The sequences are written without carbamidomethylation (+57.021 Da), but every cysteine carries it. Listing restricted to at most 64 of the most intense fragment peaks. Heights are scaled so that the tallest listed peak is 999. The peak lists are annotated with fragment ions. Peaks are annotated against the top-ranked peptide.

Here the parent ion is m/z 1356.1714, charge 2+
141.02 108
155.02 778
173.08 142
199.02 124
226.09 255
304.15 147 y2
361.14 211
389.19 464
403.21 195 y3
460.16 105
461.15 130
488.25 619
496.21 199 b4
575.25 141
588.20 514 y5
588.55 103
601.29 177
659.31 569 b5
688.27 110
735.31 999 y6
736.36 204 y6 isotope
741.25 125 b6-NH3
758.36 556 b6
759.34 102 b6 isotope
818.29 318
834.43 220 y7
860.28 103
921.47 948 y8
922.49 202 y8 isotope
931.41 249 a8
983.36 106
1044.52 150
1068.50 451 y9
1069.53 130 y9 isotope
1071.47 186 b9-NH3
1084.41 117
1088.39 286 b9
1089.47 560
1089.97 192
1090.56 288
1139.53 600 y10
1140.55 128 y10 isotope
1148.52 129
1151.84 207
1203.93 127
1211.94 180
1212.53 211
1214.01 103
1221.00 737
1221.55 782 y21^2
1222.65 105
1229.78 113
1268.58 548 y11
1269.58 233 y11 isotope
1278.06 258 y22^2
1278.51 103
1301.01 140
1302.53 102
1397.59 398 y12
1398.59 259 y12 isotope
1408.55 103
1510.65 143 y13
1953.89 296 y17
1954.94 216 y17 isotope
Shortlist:
1. [Carbamyl]-NLPQYVSNELLEEAFSVFGQVER (65%)
Neutral mass: 2710.328 Da

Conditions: Taxonomy: Homo sapiens. The digest was prepared with trypsin. Fragmentation by HCD; spectra measured on Orbitrap Fusion Lumos. MS2 resolution: low (0.5 m/z tolerance).